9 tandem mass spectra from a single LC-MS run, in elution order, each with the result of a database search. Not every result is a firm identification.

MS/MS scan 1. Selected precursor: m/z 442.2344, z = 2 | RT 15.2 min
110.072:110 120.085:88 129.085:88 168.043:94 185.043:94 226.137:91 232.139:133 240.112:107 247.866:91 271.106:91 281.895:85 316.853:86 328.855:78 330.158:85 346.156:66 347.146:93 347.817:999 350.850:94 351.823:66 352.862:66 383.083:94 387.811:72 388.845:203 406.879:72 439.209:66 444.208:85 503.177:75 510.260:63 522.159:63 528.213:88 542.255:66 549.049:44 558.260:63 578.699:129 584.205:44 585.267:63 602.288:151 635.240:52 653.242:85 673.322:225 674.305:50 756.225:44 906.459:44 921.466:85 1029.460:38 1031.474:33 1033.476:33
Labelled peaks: 232.139 is y2 +GR, 602.288 is y6, 673.322 is y7 +A, 585.267 is y6-NH3
Rank 1: LPAGTPDGR
Confidence: 0.90
Mods: none; Matched intensity: 12%; Bonds covered: 3 of 8; Protein: Chaperone protein DnaJ 2 (dnaJ2, Q8NLY8); Protein positions: 326-334; Order not fixed by the main ion series: L1-P2, G4-D7, G8-R9

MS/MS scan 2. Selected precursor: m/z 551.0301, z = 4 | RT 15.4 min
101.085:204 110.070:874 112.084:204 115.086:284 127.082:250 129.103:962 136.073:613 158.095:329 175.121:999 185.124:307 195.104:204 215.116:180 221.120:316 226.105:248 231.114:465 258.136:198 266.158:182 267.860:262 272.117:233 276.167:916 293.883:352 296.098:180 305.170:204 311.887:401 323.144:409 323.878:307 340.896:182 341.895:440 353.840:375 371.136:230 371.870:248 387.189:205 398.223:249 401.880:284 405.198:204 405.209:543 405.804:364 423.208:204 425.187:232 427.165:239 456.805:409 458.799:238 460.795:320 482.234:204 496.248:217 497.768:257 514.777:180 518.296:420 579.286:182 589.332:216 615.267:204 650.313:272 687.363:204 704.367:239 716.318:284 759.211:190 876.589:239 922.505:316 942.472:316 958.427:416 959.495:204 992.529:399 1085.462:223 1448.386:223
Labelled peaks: 175.121 is y1 +R, 276.167 is y2 +T, 405.209 is y3 +E, 518.296 is y4 +L, 589.332 is y5 +A, 959.495 is y8 +QQN, 266.158 is b2 +KH, 496.248 is b4 +TE, 158.095 is y1-NH3, 942.472 is y8-NH3, 579.286 is b5-H2O, 110.070 is Imm-H
Rank 1: KHTETM[+15.9949]AAVKEQQNALETR
Confidence: 0.90
Mods: oxidation on M6; Matched intensity: 26%; Bonds covered: 8 of 18; Protein: Cell wall synthesis protein Wag31 (Cgl2150, Q8NNN8); Protein positions: 305-323; Order not fixed by the main ion series: K1-H2, T3-E4, T5-E11, Q12-N14

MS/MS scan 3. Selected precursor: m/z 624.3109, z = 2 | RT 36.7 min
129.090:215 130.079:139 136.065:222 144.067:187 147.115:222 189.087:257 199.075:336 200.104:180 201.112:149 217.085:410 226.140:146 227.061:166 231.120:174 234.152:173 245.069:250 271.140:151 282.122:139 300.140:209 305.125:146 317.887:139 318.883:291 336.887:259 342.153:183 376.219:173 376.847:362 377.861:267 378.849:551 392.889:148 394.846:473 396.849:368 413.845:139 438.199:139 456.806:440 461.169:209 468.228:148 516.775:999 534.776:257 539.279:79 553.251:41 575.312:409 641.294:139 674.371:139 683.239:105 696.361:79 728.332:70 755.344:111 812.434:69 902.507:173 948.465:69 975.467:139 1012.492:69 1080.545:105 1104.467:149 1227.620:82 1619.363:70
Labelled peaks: 147.115 is y1 +K, 376.219 is y4 +AAS, 575.312 is y6 +AQ, 674.371 is y7 +V, 902.507 is y9 +DL, 217.085 is b2 +DT, 199.075 is b2-H2O, 189.087 is a2
Rank 1: DTEDLVAQAASK
Confidence: 0.99
Mods: none; Matched intensity: 18%; Bonds covered: 6 of 11; Protein: 6-phosphogluconolactonase (pgl, Q8NQ61); Protein positions: 9-20; Order not fixed by the main ion series: D1-T2, D4-L5, A7-Q8, A9-S11

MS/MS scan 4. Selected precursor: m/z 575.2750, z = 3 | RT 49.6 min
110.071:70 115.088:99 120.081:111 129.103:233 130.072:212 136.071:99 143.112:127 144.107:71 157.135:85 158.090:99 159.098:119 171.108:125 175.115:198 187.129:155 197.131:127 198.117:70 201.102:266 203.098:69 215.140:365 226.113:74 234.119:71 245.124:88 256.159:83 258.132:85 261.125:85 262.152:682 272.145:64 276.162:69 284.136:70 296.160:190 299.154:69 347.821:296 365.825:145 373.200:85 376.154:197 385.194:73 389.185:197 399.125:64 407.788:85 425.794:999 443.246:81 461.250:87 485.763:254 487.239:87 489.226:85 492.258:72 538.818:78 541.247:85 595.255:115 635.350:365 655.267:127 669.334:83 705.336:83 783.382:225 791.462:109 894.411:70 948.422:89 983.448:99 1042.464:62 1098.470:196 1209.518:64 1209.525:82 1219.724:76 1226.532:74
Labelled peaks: 262.152 is y2 +SR, 655.267 is y5 +DYD, 983.448 is y8 +AEK, 1098.470 is y9 +D, 1226.532 is y10 +Q, 245.124 is y2-NH3, 1209.518 is y10-NH3, 296.160 is b3-H2O, 215.140 is a2
Rank 1: ELAAIQDAEKDYDSR
Confidence: 0.90
Mods: none; Matched intensity: 20%; Bonds covered: 5 of 14; Protein: Ferritin (Cgl2526, Q8NMP2); Protein positions: 104-118; Order not fixed by the main ion series: E1-I5, A8-K10, D11-D13, S14-R15

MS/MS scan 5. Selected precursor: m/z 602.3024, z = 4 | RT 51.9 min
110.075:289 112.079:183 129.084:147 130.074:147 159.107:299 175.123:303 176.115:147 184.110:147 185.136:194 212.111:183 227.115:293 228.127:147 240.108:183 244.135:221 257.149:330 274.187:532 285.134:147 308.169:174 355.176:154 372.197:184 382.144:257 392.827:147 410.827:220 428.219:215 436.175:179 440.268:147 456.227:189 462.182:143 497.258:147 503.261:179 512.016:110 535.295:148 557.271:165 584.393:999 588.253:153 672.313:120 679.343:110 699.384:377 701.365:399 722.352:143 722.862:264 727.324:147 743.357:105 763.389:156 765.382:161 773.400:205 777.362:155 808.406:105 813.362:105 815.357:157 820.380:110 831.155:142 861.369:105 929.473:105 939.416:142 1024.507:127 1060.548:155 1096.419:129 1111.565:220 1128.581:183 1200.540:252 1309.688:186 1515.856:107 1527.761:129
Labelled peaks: 274.187 is y2 +VR, 503.261 is y4 +ND, 763.389 is y6 +M[+15.9949]L, 440.268 is b4, 701.365 is b6 +FN, 929.473 is b8 +VE, 722.352 is b12++, 129.084 is y2-NH3++, 1024.507 is y17-H2O++, 227.115 is b2-NH3
Rank 1: SRPVFNVERDQDTVM[+15.9949]LNDVR
Confidence: 0.90
Mods: oxidation on M15; Matched intensity: 18%; Bonds covered: 7 of 19; Protein: 3-oxoacyl-(Acyl-carrier-protein) synthase (Cgl0836, Q8NS46); Protein positions: 1622-1641; Order not fixed by the main ion series: S1-V4, F5-N6, V7-E8, R9-D12, T13-V14, M15-L16, N17-D18, V19-R20

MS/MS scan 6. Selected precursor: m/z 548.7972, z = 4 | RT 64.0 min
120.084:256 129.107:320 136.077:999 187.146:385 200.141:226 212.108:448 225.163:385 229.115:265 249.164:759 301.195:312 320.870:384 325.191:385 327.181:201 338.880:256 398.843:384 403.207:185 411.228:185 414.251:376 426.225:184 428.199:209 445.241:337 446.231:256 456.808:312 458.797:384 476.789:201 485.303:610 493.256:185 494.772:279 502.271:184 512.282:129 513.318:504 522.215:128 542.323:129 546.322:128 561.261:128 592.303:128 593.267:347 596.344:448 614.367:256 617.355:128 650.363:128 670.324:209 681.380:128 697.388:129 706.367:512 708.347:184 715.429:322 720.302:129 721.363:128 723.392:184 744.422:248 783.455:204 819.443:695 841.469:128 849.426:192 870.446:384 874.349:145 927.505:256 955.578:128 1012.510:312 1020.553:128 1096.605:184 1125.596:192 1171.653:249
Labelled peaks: 445.241 is y5, 592.303 is y6 +F, 721.363 is y7 +E, 1012.510 is y9 +YK, 1125.596 is y10 +I, 414.251 is b4, 513.318 is b5 +V, 614.367 is b6 +T, 596.344 is b6-H2O, 325.191 is internal PNL, 136.077 is Imm-Y
Rank 1: RLGSVTEPNLIYKEFSGPGK
Confidence: 0.90
Mods: none; Matched intensity: 23%; Bonds covered: 8 of 19; Protein: Uncharacterized protein (Cgl2335, Q8NN74); Protein positions: 147-166; Order not fixed by the main ion series: R1-S4, E7-L10, Y12-K13, S16-K20

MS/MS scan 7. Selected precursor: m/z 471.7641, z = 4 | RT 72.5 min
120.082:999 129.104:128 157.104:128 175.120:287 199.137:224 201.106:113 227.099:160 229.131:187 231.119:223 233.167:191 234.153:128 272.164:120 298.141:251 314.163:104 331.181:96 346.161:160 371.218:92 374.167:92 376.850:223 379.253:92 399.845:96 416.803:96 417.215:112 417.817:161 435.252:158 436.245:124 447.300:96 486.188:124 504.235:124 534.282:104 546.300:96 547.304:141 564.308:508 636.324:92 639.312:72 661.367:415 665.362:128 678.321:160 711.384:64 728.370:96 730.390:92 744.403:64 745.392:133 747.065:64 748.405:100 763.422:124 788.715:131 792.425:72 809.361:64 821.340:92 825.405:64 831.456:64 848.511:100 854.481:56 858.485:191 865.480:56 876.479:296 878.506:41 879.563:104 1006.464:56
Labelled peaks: 175.120 is y1 +R, 564.308 is y4 +EFL, 661.367 is y5 +P, 331.181 is y5++, 748.405 is y6 +S, 379.253 is b3 +IKH, 763.422 is b7, 876.479 is b8 +I, 546.300 is y4-H2O, 730.390 is y6-H2O, 744.403 is y13-H2O++, 745.392 is b7-H2O, 858.485 is b8-H2O, 272.164 is internal ASI, 298.141 is internal PEA, 120.082 is Imm-F
Rank 1: IKHPEASIIFSPEFLR
Confidence: 0.90
Mods: none; Matched intensity: 43%; Bonds covered: 7 of 15; Protein: UDP-glucose 6-dehydrogenase (Cgl0360, Q8NTE7); Protein positions: 129-144; Order not fixed by the main ion series: I1-H3, P4-S7, I9-F10, E13-L15

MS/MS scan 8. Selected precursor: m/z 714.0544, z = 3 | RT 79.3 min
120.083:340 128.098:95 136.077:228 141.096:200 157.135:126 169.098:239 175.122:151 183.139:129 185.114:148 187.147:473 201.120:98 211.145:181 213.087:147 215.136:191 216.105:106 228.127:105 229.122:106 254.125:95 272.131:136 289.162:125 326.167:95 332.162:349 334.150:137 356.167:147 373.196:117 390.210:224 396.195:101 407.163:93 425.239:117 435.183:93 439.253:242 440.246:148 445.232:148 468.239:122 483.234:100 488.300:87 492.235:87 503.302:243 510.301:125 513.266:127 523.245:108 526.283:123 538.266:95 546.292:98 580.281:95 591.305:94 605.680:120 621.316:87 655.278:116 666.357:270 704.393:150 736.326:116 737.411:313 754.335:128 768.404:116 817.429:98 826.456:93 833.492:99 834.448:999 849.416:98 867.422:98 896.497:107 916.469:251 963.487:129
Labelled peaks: 591.305 is y6, 704.393 is y7 +I, 916.469 is y9 +PD, 215.136 is b2 +TI, 468.239 is b5-H2O, 187.147 is a2
Rank 1: TISSPLIDVANLPDINTTAGK
Confidence: 0.60
Close rivals: anything else 0.40

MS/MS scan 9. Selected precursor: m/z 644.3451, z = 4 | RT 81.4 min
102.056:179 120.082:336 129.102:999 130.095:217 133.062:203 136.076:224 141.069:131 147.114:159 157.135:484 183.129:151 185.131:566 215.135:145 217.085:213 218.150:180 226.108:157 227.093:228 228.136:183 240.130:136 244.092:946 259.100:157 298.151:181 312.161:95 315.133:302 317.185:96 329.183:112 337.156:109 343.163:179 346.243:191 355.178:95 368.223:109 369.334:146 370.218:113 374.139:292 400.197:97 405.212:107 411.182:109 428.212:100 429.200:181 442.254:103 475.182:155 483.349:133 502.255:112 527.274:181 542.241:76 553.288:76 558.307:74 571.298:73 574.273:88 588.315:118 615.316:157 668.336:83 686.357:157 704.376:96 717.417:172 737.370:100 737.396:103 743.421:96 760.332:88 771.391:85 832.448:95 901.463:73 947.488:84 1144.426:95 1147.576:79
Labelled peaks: 147.114 is y1 +K, 218.150 is y2 +A, 346.243 is y3 +K, 717.417 is y6 +EEL, 832.448 is y7 +D, 185.131 is b2 +IA, 428.212 is b4 +DQ, 527.274 is b5 +V, 129.102 is y1-H2O, 411.182 is b4-NH3, 157.135 is a2, 329.183 is internal NLT, 343.163 is internal DQV, 429.200 is internal ALED, 102.056 is Imm-E, 120.082 is Imm-F
Rank 1: IADQVIALEDKFANLTDEELKAK
Confidence: 0.90
Mods: none; Matched intensity: 37%; Bonds covered: 8 of 22; Protein: Protein translocase subunit SecA 1 (secA1, Q8NSB6); Protein positions: 22-44; Order not fixed by the main ion series: I1-A2, D3-Q4, I6-T16, E18-L20

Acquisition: Taxon: Corynebacterium glutamicum ATCC 13032. The study examines how the soil bacterium Corynebacterium glutamicum adjusts its proteome to iron limitation during growth in glucose minimal medium. Wild-type cells were grown with regular (36 µM) or low (1 µM) iron in biological triplicates, with technical replicates, and harvested in late exponential phase. They were analysed by shotgun nanoLC-MS/MS and SWATH-MS quantification. Conditions of this sample: strain: ATCC 13032; genotype: wild type; material: cells; medium: glucose minimal medium; time: late exponential phase; treatment: regular iron; dose: 36 µM iron. Enzyme: trypsin. MS instrument: TripleTOF 6600.